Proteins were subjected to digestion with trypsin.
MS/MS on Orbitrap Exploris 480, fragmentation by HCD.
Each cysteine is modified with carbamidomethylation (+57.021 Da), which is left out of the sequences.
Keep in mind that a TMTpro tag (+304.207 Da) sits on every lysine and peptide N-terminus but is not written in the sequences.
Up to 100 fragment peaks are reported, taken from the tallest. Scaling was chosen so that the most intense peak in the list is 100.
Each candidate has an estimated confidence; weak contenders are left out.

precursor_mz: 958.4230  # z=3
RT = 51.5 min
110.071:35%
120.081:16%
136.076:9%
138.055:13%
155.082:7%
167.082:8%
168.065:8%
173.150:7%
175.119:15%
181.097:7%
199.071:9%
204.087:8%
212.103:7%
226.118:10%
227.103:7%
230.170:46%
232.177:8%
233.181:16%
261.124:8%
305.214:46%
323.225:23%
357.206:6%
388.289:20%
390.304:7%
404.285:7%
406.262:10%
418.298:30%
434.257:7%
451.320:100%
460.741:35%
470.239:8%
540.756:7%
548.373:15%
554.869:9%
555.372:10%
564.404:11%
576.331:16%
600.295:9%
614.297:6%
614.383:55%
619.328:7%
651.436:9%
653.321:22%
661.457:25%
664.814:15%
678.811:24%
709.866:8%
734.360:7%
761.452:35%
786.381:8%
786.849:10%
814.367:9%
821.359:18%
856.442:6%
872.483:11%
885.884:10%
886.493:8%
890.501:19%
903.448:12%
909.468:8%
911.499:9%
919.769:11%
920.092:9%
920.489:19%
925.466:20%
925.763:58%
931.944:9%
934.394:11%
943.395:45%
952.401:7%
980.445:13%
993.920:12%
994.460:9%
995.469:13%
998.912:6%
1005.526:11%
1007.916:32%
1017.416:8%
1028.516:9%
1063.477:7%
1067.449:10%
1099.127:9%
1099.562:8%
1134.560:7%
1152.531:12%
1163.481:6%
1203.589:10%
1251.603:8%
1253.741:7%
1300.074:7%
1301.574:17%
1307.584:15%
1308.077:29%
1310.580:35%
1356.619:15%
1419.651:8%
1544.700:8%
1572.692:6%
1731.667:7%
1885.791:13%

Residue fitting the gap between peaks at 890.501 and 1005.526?
The two peaks differ by 115.025; this matches aspartate (D), residue mass 115.027.

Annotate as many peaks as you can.
Imm-F at 120.081, Imm-Y at 136.076, cleaved tag at 305.214, b1 at 406.262, y1 at 451.320, b5++ at 460.741, b6++ at 540.756, b7++ at 614.297, y2 at 614.383, b8++ at 678.811, y3 at 761.452, b10++ at 786.849, b11-H3PO4++ at 821.359, y4-H2O at 872.483, b12-H3PO4++ at 885.884, y4 at 890.501, b5-NH3 at 903.448, precursor-H3PO4+++ at 925.763, b13-H3PO4++ at 943.395, y5 at 1005.526, b14-H3PO4++ at 1007.916, b6-NH3 at 1063.477, y6 at 1134.560, y7-H3PO4 at 1203.589, b8 at 1356.619, y9-H3PO4 at 1419.651, a10 at 1544.700, b10 at 1572.692, b13-H3PO4 at 1885.791

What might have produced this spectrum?
1. TNREDCFESES[Phospho]EDEFYK (prob. 0.99)

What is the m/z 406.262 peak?
The m/z 406.262 peak is b1, meaning the first residue (T), charge 1+.

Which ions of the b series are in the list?
b1, b5, b6, b7, b8 and b10.

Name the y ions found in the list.
y1, y2, y3, y4, y5 and y6.

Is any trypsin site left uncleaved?
Count: 1. Location: after R3.